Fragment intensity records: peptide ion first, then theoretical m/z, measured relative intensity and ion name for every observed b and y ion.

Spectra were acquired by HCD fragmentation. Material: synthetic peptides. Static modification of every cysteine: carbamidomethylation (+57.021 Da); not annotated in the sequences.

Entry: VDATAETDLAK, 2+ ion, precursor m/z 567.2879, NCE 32
215.103 : 100 (b2)
747.388 : 82 (y7)
919.473 : 61 (y9)
848.436 : 49 (y8)
676.351 : 43 (y6)
1034.500 : 43 (y10)
547.309 : 28 (y5)
286.140 : 27 (b3)
331.234 : 23 (y3)
218.150 : 20 (y2)
147.113 : 15 (y1)
446.261 : 12 (y4)
387.187 : 6 (b4)
424.722 : 2 (y8^2+)
374.198 : 1 (y7^2+)
458.225 : 1 (b5)

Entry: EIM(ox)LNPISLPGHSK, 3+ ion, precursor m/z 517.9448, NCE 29
525.278 : 100 (y5)
725.394 : 86 (y7)
617.296 : 29 (b5)
468.269 : 16 (y9^2+)
263.143 : 15 (y5^2+)
638.362 : 11 (y6)
935.531 : 11 (y9)
714.349 : 7 (b6)
371.204 : 6 (y3)
390.169 : 6 (b3)
147.113 : 5 (y1)
428.225 : 5 (y4)
243.134 : 4 (b2)
838.478 : 4 (y8)
234.145 : 3 (y2)
503.253 : 3 (b4)
655.350 : 3 (y12^2+)
1049.574 : 2 (y10)
319.685 : 1 (y6^2+)

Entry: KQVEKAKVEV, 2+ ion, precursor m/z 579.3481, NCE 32
520.809 : 100 (b9^2+)
901.535 : 96 (y8)
456.287 : 49 (b8^2+)
1029.594 : 45 (y9)
802.467 : 42 (y7)
911.567 : 36 (b8)
356.229 : 23 (b3)
406.753 : 22 (b7^2+)
515.301 : 22 (y9^2+)
812.499 : 22 (b7)
673.424 : 20 (y6)
684.404 : 20 (b6)
474.292 : 19 (y4)
545.329 : 19 (y5)
485.272 : 17 (b4)
613.367 : 16 (b5)
247.129 : 13 (y2)
257.161 : 13 (b2)

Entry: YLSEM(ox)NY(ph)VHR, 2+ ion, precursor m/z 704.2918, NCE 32
566.218 : 100 (y8^2+)
1131.429 : 76 (y8)
175.119 : 63 (y1)
277.155 : 55 (b2)
768.319 : 46 (y5)
312.178 : 36 (y2)
411.246 : 32 (y3)
915.354 : 30 (y6)
458.181 : 28 (y6^2+)
622.760 : 26 (y9^2+)
654.276 : 26 (y4)
364.187 : 15 (b3)
522.702 : 15 (y7^2+)
1044.397 : 11 (y7)
1096.406 : 5 (b8)

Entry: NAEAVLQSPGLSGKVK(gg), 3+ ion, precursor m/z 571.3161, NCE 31
450.269 : 100 (y8^2+)
632.373 : 78 (y5)
899.531 : 78 (y8)
802.478 : 41 (y7)
186.087 : 40 (b2)
386.167 : 39 (b4)
485.235 : 38 (b5)
545.341 : 35 (y4)
315.130 : 27 (b3)
986.563 : 27 (y9)
493.785 : 22 (y9^2+)
261.156 : 21 (y1)
598.320 : 19 (b6)
745.457 : 18 (y6)
360.224 : 15 (y2)
726.378 : 8 (b7)
813.410 : 8 (b8)
488.319 : 7 (y3)
614.356 : 7 (y11^2+)
967.484 : 4 (b10)
373.232 : 3 (y6^2+)
663.891 : 2 (y12^2+)
1114.621 : 2 (y10)
316.690 : 1 (y5^2+)
557.814 : 1 (y10^2+)
763.930 : 1 (y14^2+)
1227.706 : 1 (y11)

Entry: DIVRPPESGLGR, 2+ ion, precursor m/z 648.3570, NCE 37
812.426 : 100 (y8)
590.844 : 53 (y11^2+)
484.288 : 31 (b4)
951.489 : 31 (b9)
229.118 : 30 (b2)
406.717 : 25 (y8^2+)
175.119 : 23 (y1)
489.278 : 21 (y5)
715.373 : 17 (y7)
807.436 : 11 (b7)
476.248 : 7 (b9^2+)
1121.595 : 7 (b11)
358.190 : 6 (y7^2+)
484.767 : 6 (y9^2+)
618.321 : 6 (y6)
328.187 : 5 (b3)
534.301 : 5 (y10^2+)
1064.573 : 5 (b10)
232.140 : 2 (y2)
402.246 : 2 (y4)
894.468 : 2 (b8)
345.224 : 1 (y3)

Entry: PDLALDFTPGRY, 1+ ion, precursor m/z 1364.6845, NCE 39
213.087 : 100 (b2)
326.171 : 100 (b3)
397.208 : 66 (b4)
740.373 : 65 (y6)
492.257 : 46 (y4)
625.319 : 27 (b6)
1152.605 : 19 (y10)
395.204 : 12 (y3)
510.292 : 12 (b5)
338.182 : 8 (y2)
593.304 : 8 (y5)
855.400 : 5 (y7)
772.388 : 3 (b7)
182.081 : 2 (y1)
1039.521 : 2 (y9)
1183.611 : 2 (b11)
873.435 : 1 (b8)

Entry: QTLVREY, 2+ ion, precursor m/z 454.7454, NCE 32
679.377 : 100 (y5)
566.293 : 61 (y4)
467.225 : 45 (y3)
230.114 : 20 (b2)
182.081 : 17 (y1)
364.208 : 17 (b6^2+)
780.425 : 9 (y6)
343.198 : 3 (b3)
299.687 : 2 (b5^2+)

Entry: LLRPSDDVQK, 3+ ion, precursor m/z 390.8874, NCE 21
529.285 : 100 (y9^2+)
472.743 : 55 (y8^2+)
147.113 : 10 (y1)
374.240 : 5 (y3)
489.267 : 5 (y4)
227.175 : 4 (b2)
797.415 : 4 (b7)
394.693 : 3 (y7^2+)
275.171 : 2 (y2)
341.698 : 2 (b6^2+)
383.277 : 2 (b3)
399.211 : 2 (b7^2+)
788.378 : 2 (y7)
448.745 : 1 (b8^2+)
604.294 : 1 (y5)
896.484 : 1 (b8)

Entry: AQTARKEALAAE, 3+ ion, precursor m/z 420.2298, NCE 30
148.060 : 100 (y1)
200.103 : 39 (b2)
219.098 : 24 (y2)
530.293 : 12 (y10^2+)
428.735 : 10 (b8^2+)
520.796 : 10 (b10^2+)
485.277 : 9 (b9^2+)
556.315 : 6 (b11^2+)
856.464 : 6 (b8)
301.151 : 5 (b3)
393.217 : 2 (b7^2+)
528.289 : 2 (b5)
594.323 : 2 (y11^2+)
656.384 : 2 (b6)
785.426 : 2 (b7)
290.135 : 1 (y3)
479.769 : 1 (y9^2+)
969.548 : 1 (b9)

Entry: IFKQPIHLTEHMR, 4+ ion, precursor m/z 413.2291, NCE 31
462.229 : 100 (y7^2+)
673.309 : 96 (y5)
567.298 : 69 (y9^2+)
786.393 : 69 (y6)
175.119 : 68 (y1)
443.218 : 32 (y3)
923.452 : 26 (y7)
306.159 : 22 (y2)
572.261 : 21 (y4)
463.919 : 19 (y11^3+)
393.700 : 13 (y6^2+)
517.313 : 12 (b4)
512.942 : 11 (y12^3+)
695.375 : 11 (y11^2+)
518.771 : 9 (y8^2+)
337.158 : 8 (y5^2+)
308.489 : 7 (y7^3+)
1036.536 : 7 (y8)
261.160 : 6 (b2)
1133.588 : 5 (y9)
364.229 : 4 (b6^2+)
631.327 : 4 (y10^2+)
389.255 : 2 (b3)

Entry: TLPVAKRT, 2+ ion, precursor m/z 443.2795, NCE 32
336.214 : 100 (y6^2+)
671.420 : 96 (y6)
475.299 : 49 (y4)
574.367 : 26 (y5)
215.139 : 11 (b2)
120.066 : 4 (y1)
404.262 : 4 (y3)
287.687 : 3 (y5^2+)
392.756 : 3 (y7^2+)
276.167 : 2 (y2)